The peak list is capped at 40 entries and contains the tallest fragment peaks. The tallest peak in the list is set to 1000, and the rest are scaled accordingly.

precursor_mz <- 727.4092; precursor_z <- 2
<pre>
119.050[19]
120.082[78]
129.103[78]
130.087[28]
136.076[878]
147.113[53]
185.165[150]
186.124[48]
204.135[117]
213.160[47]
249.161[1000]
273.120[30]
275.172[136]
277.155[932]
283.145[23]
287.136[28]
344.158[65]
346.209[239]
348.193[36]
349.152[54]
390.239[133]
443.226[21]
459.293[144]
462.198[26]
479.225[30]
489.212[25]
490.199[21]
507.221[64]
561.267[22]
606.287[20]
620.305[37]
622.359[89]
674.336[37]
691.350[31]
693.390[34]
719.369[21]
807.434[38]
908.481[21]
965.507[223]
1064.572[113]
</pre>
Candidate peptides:
1. IYLVGTNAYIAAGK, probability 99%
Modifications: none
Elemental formula: C68H108N16O19
Error: +4.2 ppm
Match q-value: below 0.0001
Protein: NAD nucleotidase (nadN, A0AAE6ISJ6)
Position in protein: 530-543
Measured neutral mass: 1452.804 Da
Interpreted peaks:
249.161 a2
277.155 b2
136.076 immonium Y
346.209 y4
965.507 y10
185.165 int LV-CO
459.293 y5
275.172 y3
390.239 b3
204.135 y2
1064.572 y11
622.359 y6
129.103 y1-H2O
344.158 int GTNA
349.152 int NAY
147.113 y1
186.124 y2-H2O
213.160 int LV
807.434 y8
348.193 int AYI
693.390 y7
273.120 int GTN
287.136 int TNA
130.087 y1-NH3
908.481 y9

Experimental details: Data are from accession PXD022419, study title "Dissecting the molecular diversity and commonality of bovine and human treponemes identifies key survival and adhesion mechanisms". Experimental condition: material: cell pellet. Digestion of the proteins employed trypsin. Data were collected on Q Exactive.